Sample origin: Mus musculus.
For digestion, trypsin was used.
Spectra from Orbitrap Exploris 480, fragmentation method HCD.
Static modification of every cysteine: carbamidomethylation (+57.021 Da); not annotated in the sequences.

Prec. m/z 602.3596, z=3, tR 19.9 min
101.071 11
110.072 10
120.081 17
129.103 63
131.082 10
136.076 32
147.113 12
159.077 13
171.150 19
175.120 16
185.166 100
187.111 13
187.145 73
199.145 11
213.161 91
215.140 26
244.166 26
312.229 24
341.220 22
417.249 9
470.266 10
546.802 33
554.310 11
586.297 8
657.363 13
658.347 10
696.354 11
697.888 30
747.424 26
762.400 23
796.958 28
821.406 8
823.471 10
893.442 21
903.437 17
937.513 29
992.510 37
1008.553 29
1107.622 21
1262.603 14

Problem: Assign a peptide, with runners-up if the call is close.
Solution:
- VLVVSSIVAGGPQKPEPK | 0.99

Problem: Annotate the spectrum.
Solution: 101.071: Imm-Q; 129.103: y1-H2O; 147.113: y1; 171.150: internal VV-CO; 185.166: a2; 187.111: y3^2; 199.145: internal VV; 213.161: b2; 244.166: y2; 312.229: b3; 341.220: internal IVAG; 470.266: y4; 554.310: y11^2; 697.888: y14^2; 747.424: y15^2; 796.958: y16^2; 823.471: y7; 937.513: y9; 1008.553: y10; 1107.622: y11

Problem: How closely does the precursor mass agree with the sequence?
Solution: +6.2 ppm, based on a calculated m/z of 602.3559.

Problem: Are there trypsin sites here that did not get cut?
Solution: No, none.